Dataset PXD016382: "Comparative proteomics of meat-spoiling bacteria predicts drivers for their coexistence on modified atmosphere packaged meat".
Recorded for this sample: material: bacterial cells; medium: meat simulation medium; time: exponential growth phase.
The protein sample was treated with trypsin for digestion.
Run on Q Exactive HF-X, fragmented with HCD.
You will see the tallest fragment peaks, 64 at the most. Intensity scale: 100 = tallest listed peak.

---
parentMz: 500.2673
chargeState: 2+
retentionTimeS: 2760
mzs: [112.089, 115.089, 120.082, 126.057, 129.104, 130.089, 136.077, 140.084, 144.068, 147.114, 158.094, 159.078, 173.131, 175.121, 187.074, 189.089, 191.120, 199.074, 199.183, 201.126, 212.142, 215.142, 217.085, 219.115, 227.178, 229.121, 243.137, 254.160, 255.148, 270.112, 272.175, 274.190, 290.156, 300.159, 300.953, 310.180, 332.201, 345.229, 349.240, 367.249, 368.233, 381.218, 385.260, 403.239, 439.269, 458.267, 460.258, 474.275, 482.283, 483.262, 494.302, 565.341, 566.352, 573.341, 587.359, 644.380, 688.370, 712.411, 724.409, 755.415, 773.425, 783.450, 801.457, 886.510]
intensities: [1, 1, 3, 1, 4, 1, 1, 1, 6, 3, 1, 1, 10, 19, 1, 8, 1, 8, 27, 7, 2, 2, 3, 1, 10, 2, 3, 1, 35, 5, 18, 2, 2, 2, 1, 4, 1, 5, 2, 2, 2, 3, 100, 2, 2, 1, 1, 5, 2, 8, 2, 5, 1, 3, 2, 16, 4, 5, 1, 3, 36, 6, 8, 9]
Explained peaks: y1 +K at 147.114, y2 +Y at 310.180, y3 +A at 381.218, y4 +L at 494.302, y5 +A at 565.341, y6 +F at 712.411, y7 +A at 783.450, b2 +DT at 217.085, y1-18 at 129.104, y1-17 at 130.089, b2-18 at 199.074, b3-18 at 270.112, a2 at 189.089, immonium F at 120.082, immonium Y at 136.077
Proposed peptide: DTAFALAYK - fairly confident, 90%
Modifications: none
Chemical formula: C47H70N10O14
Precursor error: +12.7 ppm
Matched intensity: 14%
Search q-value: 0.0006
Observed mass: 998.520 Da
Stretches of unproven order: D1-T2
Another precursor seems to contribute: ILEGLEAVR/2 at m/z 500.30, with y1 at 175.121, b2 at 227.178, y2 at 274.190, y3 at 345.229, y4 at 474.275, y5 at 587.359, y6 at 644.380, y7 at 773.425, y8 at 886.510